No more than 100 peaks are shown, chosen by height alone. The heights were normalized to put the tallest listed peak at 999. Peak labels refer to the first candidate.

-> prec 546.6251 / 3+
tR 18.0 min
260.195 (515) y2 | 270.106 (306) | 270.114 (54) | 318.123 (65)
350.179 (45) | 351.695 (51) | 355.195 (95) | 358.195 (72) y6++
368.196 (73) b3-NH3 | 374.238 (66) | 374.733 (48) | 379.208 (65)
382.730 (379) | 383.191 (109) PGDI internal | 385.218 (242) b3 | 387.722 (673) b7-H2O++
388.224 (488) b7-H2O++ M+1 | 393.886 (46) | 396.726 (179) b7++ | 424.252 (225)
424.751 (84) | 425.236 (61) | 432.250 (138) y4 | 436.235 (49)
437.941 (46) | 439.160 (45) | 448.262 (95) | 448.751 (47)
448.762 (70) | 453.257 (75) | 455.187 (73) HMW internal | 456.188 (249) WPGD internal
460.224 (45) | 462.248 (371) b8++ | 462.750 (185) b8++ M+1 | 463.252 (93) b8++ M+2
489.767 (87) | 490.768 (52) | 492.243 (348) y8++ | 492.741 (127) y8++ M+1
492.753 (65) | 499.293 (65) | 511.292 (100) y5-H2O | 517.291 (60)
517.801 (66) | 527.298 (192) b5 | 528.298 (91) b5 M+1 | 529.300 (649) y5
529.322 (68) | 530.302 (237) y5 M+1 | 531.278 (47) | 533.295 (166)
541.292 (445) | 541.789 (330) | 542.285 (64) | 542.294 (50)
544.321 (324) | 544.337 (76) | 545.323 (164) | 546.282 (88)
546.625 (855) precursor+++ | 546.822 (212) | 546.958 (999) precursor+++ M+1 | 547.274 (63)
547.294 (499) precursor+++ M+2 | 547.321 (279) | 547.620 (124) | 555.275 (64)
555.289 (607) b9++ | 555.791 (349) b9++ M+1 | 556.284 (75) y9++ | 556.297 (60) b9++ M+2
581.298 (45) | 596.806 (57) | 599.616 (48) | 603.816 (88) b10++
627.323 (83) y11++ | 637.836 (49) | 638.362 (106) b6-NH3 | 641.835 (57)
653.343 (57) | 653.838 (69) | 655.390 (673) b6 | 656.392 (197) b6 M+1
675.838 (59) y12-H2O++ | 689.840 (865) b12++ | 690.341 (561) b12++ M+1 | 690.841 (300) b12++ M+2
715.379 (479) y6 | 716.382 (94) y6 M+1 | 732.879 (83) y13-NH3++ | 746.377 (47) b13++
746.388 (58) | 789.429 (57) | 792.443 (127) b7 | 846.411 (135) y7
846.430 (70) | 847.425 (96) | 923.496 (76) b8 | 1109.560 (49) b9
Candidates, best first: {"RLDAAKHMWPGDIK": "secure"}
Mods: none
Elemental formula: C73H116N22O19S
Error: +1.6 ppm
Share of listed intensity explained: 69%
Bond coverage: 9 of 13
Measured neutral mass: 1636.853 Da

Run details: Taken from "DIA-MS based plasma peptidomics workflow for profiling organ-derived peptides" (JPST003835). The sample was prepared from Mus musculus. Recorded for this sample: material: pancreas; extract: endogenous peptide extract. The spectra come from peptides that were not subjected to protease digestion. Measurements were performed with timsTOF HT as the instrument.